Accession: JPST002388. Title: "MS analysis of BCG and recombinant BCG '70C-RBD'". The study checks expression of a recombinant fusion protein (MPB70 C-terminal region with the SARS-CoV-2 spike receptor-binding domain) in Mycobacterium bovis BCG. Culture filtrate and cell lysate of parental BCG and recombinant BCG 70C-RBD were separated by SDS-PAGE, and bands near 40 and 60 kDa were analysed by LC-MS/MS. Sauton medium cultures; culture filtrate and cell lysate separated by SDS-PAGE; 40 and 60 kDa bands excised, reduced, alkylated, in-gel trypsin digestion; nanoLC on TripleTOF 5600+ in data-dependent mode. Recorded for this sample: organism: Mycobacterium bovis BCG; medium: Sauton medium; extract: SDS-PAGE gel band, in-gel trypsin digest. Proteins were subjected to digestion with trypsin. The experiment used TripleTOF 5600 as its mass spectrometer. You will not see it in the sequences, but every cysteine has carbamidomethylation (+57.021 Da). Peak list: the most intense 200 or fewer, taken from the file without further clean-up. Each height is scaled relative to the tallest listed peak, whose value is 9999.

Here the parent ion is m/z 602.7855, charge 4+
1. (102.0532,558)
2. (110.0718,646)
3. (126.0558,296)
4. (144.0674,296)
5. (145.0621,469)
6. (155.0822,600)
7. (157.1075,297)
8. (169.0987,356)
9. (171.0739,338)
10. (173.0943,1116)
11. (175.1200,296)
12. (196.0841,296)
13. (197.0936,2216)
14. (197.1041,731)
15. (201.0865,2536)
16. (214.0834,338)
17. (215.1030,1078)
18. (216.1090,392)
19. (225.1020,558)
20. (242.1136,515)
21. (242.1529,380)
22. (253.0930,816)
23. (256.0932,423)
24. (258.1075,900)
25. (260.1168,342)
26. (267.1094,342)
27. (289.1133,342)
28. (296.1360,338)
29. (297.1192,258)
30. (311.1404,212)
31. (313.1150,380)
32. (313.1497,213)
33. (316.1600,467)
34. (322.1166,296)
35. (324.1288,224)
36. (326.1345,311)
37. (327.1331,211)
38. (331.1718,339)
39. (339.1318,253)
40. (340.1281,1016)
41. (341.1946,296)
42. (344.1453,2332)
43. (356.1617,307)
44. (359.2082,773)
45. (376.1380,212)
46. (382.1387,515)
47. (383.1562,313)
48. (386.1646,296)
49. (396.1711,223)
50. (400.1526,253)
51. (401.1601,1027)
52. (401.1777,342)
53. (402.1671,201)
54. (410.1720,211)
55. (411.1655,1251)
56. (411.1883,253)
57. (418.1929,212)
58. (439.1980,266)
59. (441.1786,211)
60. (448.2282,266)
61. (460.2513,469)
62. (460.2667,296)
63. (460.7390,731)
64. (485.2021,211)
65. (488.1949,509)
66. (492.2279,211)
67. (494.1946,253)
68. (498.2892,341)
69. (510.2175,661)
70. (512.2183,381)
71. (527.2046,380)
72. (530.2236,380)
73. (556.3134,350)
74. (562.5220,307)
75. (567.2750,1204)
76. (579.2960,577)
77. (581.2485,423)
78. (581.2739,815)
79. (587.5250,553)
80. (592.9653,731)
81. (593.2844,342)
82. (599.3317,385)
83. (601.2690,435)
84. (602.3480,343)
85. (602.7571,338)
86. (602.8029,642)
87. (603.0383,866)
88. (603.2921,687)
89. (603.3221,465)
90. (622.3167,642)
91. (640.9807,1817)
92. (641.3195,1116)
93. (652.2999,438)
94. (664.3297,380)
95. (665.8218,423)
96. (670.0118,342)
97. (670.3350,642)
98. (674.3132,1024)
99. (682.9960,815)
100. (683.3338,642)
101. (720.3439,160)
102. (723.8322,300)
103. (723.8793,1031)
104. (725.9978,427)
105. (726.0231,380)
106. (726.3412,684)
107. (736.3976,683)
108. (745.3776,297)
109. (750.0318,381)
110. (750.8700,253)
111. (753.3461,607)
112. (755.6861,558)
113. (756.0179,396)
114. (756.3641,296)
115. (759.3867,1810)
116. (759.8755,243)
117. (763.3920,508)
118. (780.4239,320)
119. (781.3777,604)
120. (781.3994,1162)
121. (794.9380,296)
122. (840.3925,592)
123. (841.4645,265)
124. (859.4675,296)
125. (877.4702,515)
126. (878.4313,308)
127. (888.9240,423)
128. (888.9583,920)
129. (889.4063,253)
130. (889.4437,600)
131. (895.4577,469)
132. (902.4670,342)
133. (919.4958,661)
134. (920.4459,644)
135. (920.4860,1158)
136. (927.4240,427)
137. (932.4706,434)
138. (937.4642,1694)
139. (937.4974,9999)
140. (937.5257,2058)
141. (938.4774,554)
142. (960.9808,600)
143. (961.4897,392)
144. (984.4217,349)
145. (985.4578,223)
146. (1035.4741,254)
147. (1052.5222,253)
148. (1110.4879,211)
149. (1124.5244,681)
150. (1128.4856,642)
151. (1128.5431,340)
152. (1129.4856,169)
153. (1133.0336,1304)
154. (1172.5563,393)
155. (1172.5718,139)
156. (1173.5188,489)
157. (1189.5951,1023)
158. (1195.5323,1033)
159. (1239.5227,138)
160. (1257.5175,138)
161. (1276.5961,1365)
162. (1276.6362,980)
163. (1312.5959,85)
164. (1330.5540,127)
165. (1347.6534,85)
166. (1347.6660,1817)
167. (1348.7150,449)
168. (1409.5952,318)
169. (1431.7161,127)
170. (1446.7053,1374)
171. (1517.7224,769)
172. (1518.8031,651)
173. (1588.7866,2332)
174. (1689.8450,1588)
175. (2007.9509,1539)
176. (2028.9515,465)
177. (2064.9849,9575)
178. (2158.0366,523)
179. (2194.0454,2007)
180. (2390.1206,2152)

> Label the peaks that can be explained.
110.07: imm(H), 144.07: b1+, 145.06: int GS, 155.08: int TA-H2O, 157.11: y1-H2O+, 173.09: int TA, 175.12: y1+, 197.09: b2-H2O+, 201.09: int AE, 215.10: b2+, 216.11: b2+ 13C, 253.09: int HD, 258.11: int AEG, 289.11: int GSGS, 296.14: int ASH, 322.12: int SHD-H2O, 326.13: b3-H2O+, 340.13: int SHD, 341.19: y3-H2O+, 344.15: b3+, 359.21: y3+, 383.16: b4-H2O+, 401.16: b4+, 402.17: b4+ 13C, 411.17: int ASHD, 460.25: y8-H2O++, 460.74: y8-NH3++, 488.19: b5+, 527.20: b6-H2O+, 592.97: y17+++, 599.33: y5-NH3+, 640.98: y19+++, 641.32: y19+++ 13C, 665.82: y12-NH3++, 736.40: y6-NH3+, 750.87: y14-NH3++, 755.69: y23+++, 756.02: y23+++ 13C, 759.39: y14++, 888.92: y17++, 919.50: y8-H2O+, 920.49: y8-NH3+, 932.47: y18++, 937.50: y8+, 960.98: y19++, 961.49: y19++ 13C, 1052.52: y9+, 1124.52: y23-NH3++, 1133.03: y23++, 1172.56: y10-NH3+, 1189.60: y10+, 1276.60: y11+, 1347.67: y12+, 1446.71: y13+, 1588.79: y15+, 1689.85: y16+, 2007.95: y20+, 2064.98: y21+, 2194.05: y22+

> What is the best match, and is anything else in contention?
[Acetyl]-TAEGSGSSTAAVASHDPSHTRPSR 99%

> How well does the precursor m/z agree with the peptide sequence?
Expected m/z 602.7851; deviation +0.7 ppm.